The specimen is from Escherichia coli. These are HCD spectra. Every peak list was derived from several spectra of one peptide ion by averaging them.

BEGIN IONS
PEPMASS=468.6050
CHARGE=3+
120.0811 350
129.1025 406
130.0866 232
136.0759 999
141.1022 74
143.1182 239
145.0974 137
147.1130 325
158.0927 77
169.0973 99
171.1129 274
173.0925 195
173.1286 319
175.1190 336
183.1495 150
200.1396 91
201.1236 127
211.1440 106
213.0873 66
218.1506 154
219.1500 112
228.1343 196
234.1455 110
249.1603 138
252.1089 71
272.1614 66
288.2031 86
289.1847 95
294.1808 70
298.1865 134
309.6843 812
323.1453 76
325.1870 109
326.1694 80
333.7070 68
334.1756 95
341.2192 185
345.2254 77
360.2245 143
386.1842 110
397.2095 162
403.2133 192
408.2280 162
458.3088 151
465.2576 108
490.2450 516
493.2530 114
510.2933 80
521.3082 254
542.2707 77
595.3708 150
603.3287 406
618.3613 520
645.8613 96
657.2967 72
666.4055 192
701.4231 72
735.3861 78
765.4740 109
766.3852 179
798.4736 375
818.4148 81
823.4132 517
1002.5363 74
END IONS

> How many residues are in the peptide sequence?
It contains 14 residues.

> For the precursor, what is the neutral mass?
Subtract 1.00728 from the m/z and multiply the result by 3: 1402.793 Da.

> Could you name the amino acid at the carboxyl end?
That is lysine (K).

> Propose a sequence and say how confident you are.
1) LGLANHPDLIAAAK - 0.99

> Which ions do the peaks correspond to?
| m/z | ion |
|---|---|
| 129.10 | y1-H2O+ |
| 798.47 | y8+ |
| 147.11 | y1+ |
| 171.11 | b2+ |
| 143.12 | a2+ |
| 130.09 | y1-NH3+ |
| 218.15 | y2+ |
| 360.22 | y4+ |
| 145.10 | y3++ |
| 201.12 | y2-NH3+ |
| 645.86 | y13++ |
| 289.18 | y3+ |
| 200.14 | y2-H2O+ |
| 818.41 | b8+ |
| 701.42 | y7+ |
| 272.16 | y3-NH3+ |